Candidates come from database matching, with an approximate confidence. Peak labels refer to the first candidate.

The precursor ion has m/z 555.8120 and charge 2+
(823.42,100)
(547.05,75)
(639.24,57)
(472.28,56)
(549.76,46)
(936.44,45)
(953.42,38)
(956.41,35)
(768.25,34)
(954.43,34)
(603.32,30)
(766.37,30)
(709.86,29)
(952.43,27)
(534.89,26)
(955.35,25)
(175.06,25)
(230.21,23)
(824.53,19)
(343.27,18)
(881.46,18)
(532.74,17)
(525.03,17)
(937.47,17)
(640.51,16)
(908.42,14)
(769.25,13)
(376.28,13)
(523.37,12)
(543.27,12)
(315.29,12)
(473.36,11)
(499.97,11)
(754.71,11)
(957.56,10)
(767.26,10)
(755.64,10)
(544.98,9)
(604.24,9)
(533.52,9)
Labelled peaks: 175.06 y1; 315.29 a1; 343.27 b1; 472.28 b2; 473.36 b2 iso1; 547.05 prec-H2O(2+); 603.32 b3; 604.24 b3 iso1; 639.24 y5; 766.37 b4; 767.26 b4 iso1; 768.25 y6; 769.25 y6 iso1; 823.42 b5; 824.53 b5 iso1; 936.44 b6; 937.47 b6 iso1
Likeliest peptide: (+229.16)-LEMYGIR - confident
Calculated mass: 1109.6106 Da | Precursor mass error: -1.0 ppm | Explained intensity: 55% | Bond coverage: 6 of 6 | Neutral mass: 1109.609 Da | Order not fixed by the main ion series: none

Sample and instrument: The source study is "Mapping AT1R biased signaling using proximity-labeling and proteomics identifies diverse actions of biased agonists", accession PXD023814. Sample source (organism): Homo sapiens. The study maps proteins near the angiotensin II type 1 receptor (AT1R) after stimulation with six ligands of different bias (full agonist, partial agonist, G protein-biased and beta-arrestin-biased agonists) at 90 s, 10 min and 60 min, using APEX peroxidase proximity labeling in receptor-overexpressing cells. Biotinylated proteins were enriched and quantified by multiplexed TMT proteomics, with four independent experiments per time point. Conditions of this sample: material: cells (streptavidin-enriched proximity-labeled proteins); genotype: doxycycline-inducible AT1R-APEX overexpression; extract: biotin-streptavidin enrichment; method: TMT multiplexed labeling, Orbitrap. Proteolysis was carried out with trypsin. Fragmented by CID. Fragment m/z values are accurate only to about 0.5.